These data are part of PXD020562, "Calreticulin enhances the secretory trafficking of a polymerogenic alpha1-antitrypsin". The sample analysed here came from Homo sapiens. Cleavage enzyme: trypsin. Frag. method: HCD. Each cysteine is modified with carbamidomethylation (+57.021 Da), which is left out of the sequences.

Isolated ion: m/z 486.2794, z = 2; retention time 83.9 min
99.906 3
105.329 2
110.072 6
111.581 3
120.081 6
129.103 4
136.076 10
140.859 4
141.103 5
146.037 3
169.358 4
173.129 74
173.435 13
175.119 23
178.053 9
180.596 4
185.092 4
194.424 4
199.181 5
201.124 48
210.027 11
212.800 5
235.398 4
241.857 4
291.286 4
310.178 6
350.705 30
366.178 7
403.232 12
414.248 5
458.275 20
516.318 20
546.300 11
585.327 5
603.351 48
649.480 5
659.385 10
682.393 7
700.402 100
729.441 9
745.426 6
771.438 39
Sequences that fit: {"SLAPSLLDR": "99%"}
Chemical formula: C42H74N12O14
Monoisotopic mass: 970.5447 Da
Backbone bonds with an ion: 6 of 8
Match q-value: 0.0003
Measured neutral mass: 970.544 Da
Residues the ladder does not order: S1-L2, L7-D8
Peaks accounted for: 175.12 y1+, 403.23 y3+, 516.32 y4+, 603.35 y5+, 700.40 y6+, 350.71 y6++, 771.44 y7+, 201.12 b2+, 682.39 y6-H2O+, 173.13 a2+, 185.09 int(PS)